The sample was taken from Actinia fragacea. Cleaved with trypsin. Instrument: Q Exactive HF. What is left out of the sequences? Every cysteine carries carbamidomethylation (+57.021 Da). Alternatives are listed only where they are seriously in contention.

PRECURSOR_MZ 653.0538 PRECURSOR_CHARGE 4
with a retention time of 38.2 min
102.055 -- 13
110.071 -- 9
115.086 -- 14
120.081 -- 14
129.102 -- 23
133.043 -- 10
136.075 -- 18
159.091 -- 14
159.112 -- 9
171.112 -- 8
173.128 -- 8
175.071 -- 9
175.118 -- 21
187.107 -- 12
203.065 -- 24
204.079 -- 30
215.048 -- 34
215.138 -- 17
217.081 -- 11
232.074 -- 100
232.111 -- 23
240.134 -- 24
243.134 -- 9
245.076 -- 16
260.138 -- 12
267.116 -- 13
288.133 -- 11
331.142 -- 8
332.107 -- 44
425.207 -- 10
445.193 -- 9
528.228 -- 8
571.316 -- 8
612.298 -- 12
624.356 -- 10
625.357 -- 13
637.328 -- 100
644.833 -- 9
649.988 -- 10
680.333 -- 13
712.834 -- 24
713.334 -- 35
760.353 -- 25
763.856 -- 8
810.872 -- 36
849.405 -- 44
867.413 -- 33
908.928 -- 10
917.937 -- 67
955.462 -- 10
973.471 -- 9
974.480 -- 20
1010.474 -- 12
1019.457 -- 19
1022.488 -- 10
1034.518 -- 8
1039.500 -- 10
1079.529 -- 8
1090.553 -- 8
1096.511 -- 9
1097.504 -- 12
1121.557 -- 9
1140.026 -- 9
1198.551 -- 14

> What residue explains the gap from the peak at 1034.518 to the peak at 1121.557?
A gap of 87.039 fits serine (S), residue mass 87.032.

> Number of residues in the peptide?
23 residues long.

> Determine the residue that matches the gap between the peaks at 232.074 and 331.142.
Taking the difference yields 99.068, in agreement with valine (V), residue mass 99.068.

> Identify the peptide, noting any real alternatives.
ACVSDELTLTCHTSGKPDPTTYR, confident, 99%

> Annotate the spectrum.
102.055 -> immonium E | 110.071 -> immonium H | 133.043 -> immonium C(cam) | 136.075 -> immonium Y | 159.112 -> internal-VS-CO | 175.071 -> internal-SD-CO | 175.118 -> y1+ | 187.107 -> internal-VS | 203.065 -> internal-SD | 204.079 -> a2+ | 215.138 -> internal-LT | 217.081 -> internal-DE-CO | 232.074 -> b2+ | 243.134 -> internal-EL | 245.076 -> internal-DE | 331.142 -> b3+ | 332.107 -> internal-SDE | 425.207 -> y7++ | 445.193 -> internal-SDEL | 612.298 -> y16+++ | 637.328 -> y5+ | 649.988 -> y17+++ | 680.333 -> y12++ | 760.353 -> y13++ | 810.872 -> y14++ | 849.405 -> y7+ | 867.413 -> y15++ | 908.928 -> y16-H2O++ | 917.937 -> y16++ | 974.480 -> y17++ | 1034.518 -> y9+ | 1096.511 -> y19++ | 1121.557 -> y10+ | 1140.026 -> y20++